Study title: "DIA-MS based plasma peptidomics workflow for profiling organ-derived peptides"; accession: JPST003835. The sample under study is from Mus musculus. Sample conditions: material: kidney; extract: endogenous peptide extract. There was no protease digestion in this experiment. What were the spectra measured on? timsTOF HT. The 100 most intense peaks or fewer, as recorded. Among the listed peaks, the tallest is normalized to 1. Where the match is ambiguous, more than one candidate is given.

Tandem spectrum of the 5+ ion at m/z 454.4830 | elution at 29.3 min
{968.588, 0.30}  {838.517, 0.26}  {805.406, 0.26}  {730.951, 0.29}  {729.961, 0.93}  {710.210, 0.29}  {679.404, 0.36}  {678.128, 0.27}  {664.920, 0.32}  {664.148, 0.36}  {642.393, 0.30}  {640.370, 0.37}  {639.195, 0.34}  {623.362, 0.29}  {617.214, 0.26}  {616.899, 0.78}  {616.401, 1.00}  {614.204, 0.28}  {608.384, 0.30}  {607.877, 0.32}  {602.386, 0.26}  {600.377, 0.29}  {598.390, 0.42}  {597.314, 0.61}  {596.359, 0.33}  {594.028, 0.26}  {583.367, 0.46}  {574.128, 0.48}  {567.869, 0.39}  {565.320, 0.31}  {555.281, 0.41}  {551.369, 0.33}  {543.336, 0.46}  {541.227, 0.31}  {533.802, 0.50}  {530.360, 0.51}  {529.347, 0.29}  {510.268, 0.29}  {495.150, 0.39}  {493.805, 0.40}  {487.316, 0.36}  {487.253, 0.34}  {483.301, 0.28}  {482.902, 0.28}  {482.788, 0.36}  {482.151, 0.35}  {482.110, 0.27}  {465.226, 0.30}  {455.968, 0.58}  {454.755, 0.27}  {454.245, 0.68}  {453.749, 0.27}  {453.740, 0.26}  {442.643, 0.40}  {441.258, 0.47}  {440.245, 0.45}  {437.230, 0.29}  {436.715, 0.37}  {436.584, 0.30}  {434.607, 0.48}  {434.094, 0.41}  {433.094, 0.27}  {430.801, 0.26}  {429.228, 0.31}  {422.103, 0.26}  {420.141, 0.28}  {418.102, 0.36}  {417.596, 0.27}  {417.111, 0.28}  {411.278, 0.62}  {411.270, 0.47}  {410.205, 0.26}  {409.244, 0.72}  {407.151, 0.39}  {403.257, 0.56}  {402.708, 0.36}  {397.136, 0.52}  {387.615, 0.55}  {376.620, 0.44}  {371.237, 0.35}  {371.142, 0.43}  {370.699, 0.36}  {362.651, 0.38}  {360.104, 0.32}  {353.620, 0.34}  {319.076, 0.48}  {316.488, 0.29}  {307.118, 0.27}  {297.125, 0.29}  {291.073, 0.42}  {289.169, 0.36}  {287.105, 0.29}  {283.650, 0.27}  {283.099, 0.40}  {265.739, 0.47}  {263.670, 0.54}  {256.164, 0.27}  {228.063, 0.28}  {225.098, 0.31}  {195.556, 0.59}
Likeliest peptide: DPKVSLAVLNPYIKRTVKVK (confidence 90%)
PTMs: none | Formula: C105H182N28O27 | Calculated mass: 2267.3729 Da | Bonds covered: 5 of 19 | Neutral mass: 2267.379 Da
Ion assignments: y9(2+) = 567.87; y10(2+) = 616.40; y10(3+) = 411.27; y12(2+) = 729.96; b4 = 440.25; b6 = 640.37; y10-NH3(2+) = 607.88; y11-NH3(2+) = 664.92; y10-NH3(2+) isotope = 608.38; y10(2+) isotope = 616.90